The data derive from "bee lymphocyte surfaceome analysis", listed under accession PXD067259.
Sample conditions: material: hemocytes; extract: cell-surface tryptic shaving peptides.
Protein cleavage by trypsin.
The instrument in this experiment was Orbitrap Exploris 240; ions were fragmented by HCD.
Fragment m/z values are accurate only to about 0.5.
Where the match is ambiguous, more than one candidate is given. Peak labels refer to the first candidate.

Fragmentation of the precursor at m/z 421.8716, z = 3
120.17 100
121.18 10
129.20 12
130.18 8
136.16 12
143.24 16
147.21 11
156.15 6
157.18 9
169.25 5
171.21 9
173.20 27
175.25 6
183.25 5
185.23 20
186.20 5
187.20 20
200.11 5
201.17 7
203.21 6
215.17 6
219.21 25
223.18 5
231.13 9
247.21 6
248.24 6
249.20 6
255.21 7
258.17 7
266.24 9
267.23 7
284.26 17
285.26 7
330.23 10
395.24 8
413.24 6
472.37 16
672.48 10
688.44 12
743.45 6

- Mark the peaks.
  147.21: y1 +K, 284.26: y2 +H, 413.24: y3 +E, 688.44: y5 +FQ, 247.21: b2 +FV, 129.20: y1-H2O, 266.24: y2-H2O, 395.24: y3-H2O, 219.21: a2, 120.17: immonium F

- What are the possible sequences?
  1. FVDDVFQEHK | 0.99